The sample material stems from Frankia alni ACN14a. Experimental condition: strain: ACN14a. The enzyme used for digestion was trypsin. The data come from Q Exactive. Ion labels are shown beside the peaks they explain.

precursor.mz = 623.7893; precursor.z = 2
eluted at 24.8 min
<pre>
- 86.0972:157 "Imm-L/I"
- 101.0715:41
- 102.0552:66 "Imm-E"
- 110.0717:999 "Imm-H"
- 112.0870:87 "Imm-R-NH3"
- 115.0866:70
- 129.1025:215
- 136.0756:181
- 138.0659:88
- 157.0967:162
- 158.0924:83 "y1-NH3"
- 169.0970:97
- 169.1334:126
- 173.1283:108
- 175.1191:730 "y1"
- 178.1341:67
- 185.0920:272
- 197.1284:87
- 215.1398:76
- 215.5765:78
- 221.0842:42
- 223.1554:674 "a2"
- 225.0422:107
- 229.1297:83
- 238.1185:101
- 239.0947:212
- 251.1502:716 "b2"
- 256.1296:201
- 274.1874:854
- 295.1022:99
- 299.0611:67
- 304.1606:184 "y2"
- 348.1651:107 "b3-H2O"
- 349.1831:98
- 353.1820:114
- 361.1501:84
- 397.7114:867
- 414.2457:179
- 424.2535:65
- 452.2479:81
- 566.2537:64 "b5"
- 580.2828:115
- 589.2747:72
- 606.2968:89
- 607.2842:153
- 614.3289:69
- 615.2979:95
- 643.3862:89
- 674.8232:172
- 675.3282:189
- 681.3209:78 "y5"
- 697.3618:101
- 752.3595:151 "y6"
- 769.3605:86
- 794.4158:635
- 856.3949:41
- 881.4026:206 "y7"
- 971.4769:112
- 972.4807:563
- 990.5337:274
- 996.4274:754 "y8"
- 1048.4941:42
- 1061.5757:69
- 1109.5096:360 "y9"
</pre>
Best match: HLDEAFTEER
How sure: 99%
Modifications: none
Molecular formula: C53H79N15O20
Bonds covered: 7 of 9
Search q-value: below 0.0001
Species: Frankia alni
Measured neutral mass: 1245.564 Da
Likely also present: SPAPVPPADAPAR (2+, m/z 623.34): b2 185.0920, b3 256.1296, b4 353.1820, y4 414.2457, b5 452.2479, y7 697.3618, y8 794.4158, y10 990.5337, y11 1061.5757